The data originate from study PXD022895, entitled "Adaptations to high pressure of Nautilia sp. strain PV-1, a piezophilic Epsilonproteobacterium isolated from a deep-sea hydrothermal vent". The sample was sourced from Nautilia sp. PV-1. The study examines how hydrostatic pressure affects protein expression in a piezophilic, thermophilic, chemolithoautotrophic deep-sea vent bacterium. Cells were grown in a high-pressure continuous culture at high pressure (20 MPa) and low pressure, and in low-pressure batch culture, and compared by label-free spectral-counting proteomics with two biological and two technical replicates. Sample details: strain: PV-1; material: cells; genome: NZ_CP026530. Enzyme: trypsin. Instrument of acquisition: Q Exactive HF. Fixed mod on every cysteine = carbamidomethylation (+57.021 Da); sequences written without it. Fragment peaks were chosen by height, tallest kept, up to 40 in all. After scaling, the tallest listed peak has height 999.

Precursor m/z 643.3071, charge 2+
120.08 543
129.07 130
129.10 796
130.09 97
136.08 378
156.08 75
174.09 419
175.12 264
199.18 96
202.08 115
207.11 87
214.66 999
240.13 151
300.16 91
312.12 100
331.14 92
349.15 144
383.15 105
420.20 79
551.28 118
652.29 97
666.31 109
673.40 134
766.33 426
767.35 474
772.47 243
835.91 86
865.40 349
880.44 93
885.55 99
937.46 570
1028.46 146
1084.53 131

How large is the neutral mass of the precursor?
First m/z − 1.00728, then × 2: 1284.600 Da.

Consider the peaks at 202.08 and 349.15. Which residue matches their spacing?
Difference 147.07, in line with phenylalanine (F) (residue mass 147.07).

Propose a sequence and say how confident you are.
NSFGITDFEQK
How sure: almost certain, 99%

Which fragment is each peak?
ion	m/z
imm F	120.08
y1-H2O	129.10
y1-NH3	130.09
a2	174.09
b2	202.08
b3-H2O	331.14
b3	349.15
y4	551.28
y5	666.31
y6	767.35
y7	880.44
y8	937.46
y9	1084.53

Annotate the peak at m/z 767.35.
Identity of m/z 767.35: y6 - the last 6 residues (TDFEQK), charge 1+.

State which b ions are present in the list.
b2 and b3.

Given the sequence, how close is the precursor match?
The expected m/z is 643.3066, making the error +0.8 ppm.